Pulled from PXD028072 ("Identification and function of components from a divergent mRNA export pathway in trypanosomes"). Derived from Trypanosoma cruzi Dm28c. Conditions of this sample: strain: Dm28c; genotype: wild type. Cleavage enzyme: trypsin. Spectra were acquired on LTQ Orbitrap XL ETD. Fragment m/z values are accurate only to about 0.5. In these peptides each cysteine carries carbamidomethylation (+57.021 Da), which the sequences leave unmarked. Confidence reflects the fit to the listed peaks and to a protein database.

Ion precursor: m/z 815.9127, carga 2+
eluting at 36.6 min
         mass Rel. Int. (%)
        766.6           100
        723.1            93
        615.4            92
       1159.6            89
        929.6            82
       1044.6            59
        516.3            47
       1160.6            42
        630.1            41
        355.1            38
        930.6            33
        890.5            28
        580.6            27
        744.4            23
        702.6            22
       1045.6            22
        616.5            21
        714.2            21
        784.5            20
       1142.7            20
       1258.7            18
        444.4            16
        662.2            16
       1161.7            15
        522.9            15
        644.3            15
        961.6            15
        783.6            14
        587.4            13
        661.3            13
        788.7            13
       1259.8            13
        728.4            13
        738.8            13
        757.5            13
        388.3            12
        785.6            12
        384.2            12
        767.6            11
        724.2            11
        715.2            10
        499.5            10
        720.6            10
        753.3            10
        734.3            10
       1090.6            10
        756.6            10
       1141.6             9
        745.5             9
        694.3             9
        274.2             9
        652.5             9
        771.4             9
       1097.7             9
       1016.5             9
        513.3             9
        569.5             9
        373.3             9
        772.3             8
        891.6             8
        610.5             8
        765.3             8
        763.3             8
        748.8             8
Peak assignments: 388.3 is y3 +VNR | 516.3 is y4 +Q | 615.4 is y5 +V | 744.4 is y6 +E | 929.6 is y8 +KG | 1044.6 is y9 +D | 522.9 is y9++ | 1159.6 is y10 +D | 580.6 is y10++ | 1258.7 is y11 +V | 630.1 is y11++ | 723.1 is y12++ +W | 766.6 is y13++ +S | 373.3 is b3 +VSW | 587.4 is b5 +VD | 1016.5 is b9 | 1141.6 is y10-H2O | 355.1 is b3-H2O | 444.4 is a4 or b8++ | 616.5 is y5 isotope | 745.5 is y6 isotope | 930.6 is y8 isotope | 1045.6 is y9 isotope | 1160.6 is y10 isotope | 1259.8 is y11 isotope
First choice: VSWVDDKGEVQVNR
Confidence: 99%
Mods: none | Backbone bonds with an ion: 10 of 13 | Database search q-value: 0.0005 | Order not fixed by the main ion series: K7-G8, V12-R14